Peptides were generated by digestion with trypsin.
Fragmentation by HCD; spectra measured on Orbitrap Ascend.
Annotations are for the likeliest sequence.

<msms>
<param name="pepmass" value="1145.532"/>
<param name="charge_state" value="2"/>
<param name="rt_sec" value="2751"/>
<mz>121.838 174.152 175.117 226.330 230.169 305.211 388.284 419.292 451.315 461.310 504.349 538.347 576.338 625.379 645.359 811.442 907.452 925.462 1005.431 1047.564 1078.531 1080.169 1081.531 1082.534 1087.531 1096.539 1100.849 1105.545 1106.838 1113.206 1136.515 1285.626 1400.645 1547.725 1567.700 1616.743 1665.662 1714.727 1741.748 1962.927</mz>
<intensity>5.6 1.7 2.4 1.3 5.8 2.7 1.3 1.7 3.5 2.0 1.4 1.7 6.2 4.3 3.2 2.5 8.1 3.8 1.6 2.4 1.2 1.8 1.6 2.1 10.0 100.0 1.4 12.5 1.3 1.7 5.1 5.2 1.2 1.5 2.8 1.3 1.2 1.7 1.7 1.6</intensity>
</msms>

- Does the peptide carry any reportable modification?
  Yes. To report: a TMTpro tag on the N-terminus, phosphorylation on S3, carbamidomethylation on C7 and a TMTpro tag on K14.

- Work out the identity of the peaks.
  451.315  y(1)
538.347  y(2)
625.379  y(3)
811.442  y(5)
1285.626  y(9)
1400.645  y(10)
1547.725  y(11)
1714.727  y(12)
461.310  b(1)
576.338  b(2)
1005.431  b(5)
1665.662  b(11)
1616.743  y(12)-98
645.359  b(3)-98
907.452  b(5)-98
1567.700  b(11)-98
1741.748  b(13)-98
1096.539  p-98^2
1136.515  p-18^2
305.211  whole tag

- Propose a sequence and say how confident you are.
  [+304.2071]-RDS[+79.9663]FDNC[+57.0215]SLGESSK[+304.2071]
Conf.: 99%

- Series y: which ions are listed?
  y1, y2, y3, y5, y9, y10, y11 and y12.